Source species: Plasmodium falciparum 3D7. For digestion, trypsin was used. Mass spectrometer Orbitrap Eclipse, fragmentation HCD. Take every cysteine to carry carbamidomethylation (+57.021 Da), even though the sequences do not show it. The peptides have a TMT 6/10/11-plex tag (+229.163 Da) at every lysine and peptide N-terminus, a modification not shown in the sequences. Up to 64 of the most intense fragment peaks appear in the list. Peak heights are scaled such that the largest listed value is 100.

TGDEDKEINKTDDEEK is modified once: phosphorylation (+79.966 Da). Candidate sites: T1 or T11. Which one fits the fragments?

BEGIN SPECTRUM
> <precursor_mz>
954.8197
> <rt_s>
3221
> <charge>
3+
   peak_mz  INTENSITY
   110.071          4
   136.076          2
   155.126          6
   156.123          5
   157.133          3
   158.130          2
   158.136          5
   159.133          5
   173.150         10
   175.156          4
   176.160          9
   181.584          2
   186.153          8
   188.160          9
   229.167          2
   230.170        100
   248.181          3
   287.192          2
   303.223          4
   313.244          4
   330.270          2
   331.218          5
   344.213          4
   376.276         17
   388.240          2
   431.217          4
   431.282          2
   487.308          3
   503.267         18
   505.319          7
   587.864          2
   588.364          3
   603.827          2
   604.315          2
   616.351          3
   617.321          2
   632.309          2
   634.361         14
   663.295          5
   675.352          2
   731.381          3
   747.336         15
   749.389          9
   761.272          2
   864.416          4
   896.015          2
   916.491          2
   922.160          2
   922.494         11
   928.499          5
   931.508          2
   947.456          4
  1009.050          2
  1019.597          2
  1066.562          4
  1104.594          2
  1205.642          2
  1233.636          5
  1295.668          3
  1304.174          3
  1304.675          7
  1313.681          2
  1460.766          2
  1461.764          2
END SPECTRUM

b3 at 503.267, b5 at 747.336 and b7 at 1233.636 will fit T11 but will not fit T1. Localized to T11: TGDEDKEINKT[+79.9663]DDEEK.

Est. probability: 99%
Peak assignments: 376.276 [y1 +K]; 505.319 [y2 +E]; 634.361 [y3 +E]; 749.389 [y4 +D]; 864.416 [y5 +D]; 331.218 [b1 +T]; 388.240 [b2 +G]; 503.267 [b3 +D]; 632.309 [b4 +E]; 747.336 [b5 +D]; 1104.594 [b6 +K]; 1233.636 [b7 +E]; 617.321 [b7++]; 1460.766 [b9 +IN]; 487.308 [y2-H2O]; 616.351 [y3-H2O]; 731.381 [y4-H2O]; 947.456 [y6-H3PO4]; 303.223 [a1]; 604.315 [a4]; 1205.642 [a7]; 922.160 [prec-H3PO4+++]; 230.170 [intact tag]; 1461.764 [b9 13C]